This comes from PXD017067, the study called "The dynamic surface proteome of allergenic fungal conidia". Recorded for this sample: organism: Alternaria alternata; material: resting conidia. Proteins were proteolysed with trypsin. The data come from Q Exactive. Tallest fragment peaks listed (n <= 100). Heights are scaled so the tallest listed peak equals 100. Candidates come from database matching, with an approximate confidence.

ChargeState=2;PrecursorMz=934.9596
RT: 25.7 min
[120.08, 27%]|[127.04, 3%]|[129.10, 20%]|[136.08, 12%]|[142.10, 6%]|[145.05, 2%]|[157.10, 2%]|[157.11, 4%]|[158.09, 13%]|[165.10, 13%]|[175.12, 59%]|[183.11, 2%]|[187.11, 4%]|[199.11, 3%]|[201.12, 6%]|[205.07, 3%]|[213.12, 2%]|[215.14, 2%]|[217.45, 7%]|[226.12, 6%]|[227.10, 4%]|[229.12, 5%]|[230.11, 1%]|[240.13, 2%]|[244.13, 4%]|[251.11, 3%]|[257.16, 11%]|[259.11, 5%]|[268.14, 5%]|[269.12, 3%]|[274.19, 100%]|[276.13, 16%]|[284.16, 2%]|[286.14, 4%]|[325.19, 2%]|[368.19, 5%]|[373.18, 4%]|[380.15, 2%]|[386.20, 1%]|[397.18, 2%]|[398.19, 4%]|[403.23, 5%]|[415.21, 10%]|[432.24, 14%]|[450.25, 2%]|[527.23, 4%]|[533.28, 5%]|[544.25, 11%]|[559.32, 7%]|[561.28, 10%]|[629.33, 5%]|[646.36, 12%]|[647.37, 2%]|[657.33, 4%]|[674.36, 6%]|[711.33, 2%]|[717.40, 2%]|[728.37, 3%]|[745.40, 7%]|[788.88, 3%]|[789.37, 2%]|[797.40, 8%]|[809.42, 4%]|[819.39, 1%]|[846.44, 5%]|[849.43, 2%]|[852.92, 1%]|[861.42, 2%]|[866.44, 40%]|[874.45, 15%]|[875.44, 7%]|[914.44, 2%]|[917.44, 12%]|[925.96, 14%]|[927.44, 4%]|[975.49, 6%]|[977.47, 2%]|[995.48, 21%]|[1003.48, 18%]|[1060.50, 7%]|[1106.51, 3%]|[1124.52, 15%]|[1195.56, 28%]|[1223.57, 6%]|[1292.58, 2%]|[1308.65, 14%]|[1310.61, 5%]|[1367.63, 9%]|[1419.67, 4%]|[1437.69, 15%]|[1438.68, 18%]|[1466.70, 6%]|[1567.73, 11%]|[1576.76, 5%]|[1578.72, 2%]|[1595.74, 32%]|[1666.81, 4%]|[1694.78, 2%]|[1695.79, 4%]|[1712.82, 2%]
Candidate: FQRELAEEGYSGVEVR (99%)
Modifications: none | Molecular formula: C81H125N23O28 | Monoisotopic mass: 1867.9064 Da | Measured neutral mass: 1867.905 Da | Specificity: one end was not made by the enzyme | Residues the ladder does not order: none
Ion assignments: Imm-F (120.08); int GV-CO (129.10); Imm-Y (136.08); int GV (157.10); y1-H2O (157.11); y1-NH3 (158.09); y1 (175.12); int VE-CO (201.12); int SGV-H2O (226.12); int VE (229.12); int SGV (244.13); y2-NH3 (257.16); b2-NH3 (259.11); y2 (274.19); b2 (276.13); int GVE (286.14); y3-NH3 (386.20); y3 (403.23); b3-NH3 (415.21); b3 (432.24); a4 (533.28); b4-NH3 (544.25); y5 (559.32); b4 (561.28); y6-NH3 (629.33); y6 (646.36); b5-NH3 (657.33); b5 (674.36); a6 (717.40); b6-NH3 (728.37); b6 (745.40); y14-NH3^2+ (788.88); b14-H2O^2+ (789.37); y14^2+ (797.40); y7 (809.42); y15-NH3^2+ (852.92); y15^2+ (861.42); y8 (866.44); b7 (874.45); p-H2O^2+ (925.96); a8 (975.49); y9-H2O (977.47); y9 (995.48); b8 (1003.48); b9 (1060.50); y10-H2O (1106.51); y10 (1124.52); y11 (1195.56); b10 (1223.57); b11-H2O (1292.58); y12 (1308.65); b11 (1310.61); b12 (1367.63); y13-H2O (1419.67); y13 (1437.69); y13 13C (1438.68); b13 (1466.70); a14 (1567.73); y14-NH3 (1576.76); b14-NH3 (1578.72); b14 (1595.74); a15 (1666.81); b15 (1694.78); b15 13C (1695.79)